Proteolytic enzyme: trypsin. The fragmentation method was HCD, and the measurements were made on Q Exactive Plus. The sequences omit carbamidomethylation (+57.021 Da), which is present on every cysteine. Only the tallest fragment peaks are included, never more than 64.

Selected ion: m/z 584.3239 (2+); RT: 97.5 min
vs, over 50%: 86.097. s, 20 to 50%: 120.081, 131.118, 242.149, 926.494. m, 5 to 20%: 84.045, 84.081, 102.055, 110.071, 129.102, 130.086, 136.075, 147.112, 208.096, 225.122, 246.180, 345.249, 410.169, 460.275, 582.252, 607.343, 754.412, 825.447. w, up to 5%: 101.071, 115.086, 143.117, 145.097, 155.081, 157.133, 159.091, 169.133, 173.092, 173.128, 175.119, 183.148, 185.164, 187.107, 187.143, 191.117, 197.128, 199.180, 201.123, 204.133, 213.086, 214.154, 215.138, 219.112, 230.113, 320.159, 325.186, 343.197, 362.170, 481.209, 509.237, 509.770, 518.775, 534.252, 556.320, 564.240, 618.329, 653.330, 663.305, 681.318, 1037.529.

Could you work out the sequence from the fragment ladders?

Precursor m/z = 584.3239, charge = 2+, neutral mass = 1166.633 Da.

Reading the y ions from the C-terminus, with water plus a proton (19.018) as the start:
y1 147.112: +128.094 = K
y2 246.180: +99.068 = V
y3 345.249: +99.069 = V
y4 460.275: +115.026 = D
y5 607.343: +147.068 = F
y6 754.412: +147.069 = F
y7 825.447: +71.035 = A
y8 926.494: +101.047 = T
Beyond the last y ion, up to the whole peptide (MH+): 241.15 = a gap that fits L/I + Q (order open)

From the N-terminus, the b series, with one proton (1.007) as its origin:
b2 242.149: +241.142 = a gap that fits L/I + Q (order open)
b3 343.197: +101.048 = T

That gives [241.142 Da]TAFFDVVK; these steps do not settle the rest.

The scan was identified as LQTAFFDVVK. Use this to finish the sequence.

241.142 = LQ (calculated 241.143)
Whole peptide: calculated 1166.634 Da, measured 1166.633.

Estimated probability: 99%
Assigned peaks:
147.112,y(1)
246.180,y(2)
345.249,y(3)
460.275,y(4)
607.343,y(5)
754.412,y(6)
825.447,y(7)
926.494,y(8)
242.149,b(2)
343.197,b(3)
129.102,y(1)-H2O
130.086,y(1)-NH3
1037.529,y(9)-NH3
518.775,y(9)-H2O^2
225.122,b(2)-NH3
325.186,b(3)-H2O
214.154,a(2)
145.097,internal TA-CO
155.081,internal TA-H2O
173.092,internal TA
191.117,internal AF-CO
219.112,internal AF
230.113,internal QT
320.159,internal TAF
362.170,internal FDV
410.169,internal FFD
481.209,internal AFFD
509.237,internal FFDV
84.045,Q-NH3 immonium
84.081,K-NH3 immonium
86.097,L/I immonium
101.071,Q immonium
120.081,F immonium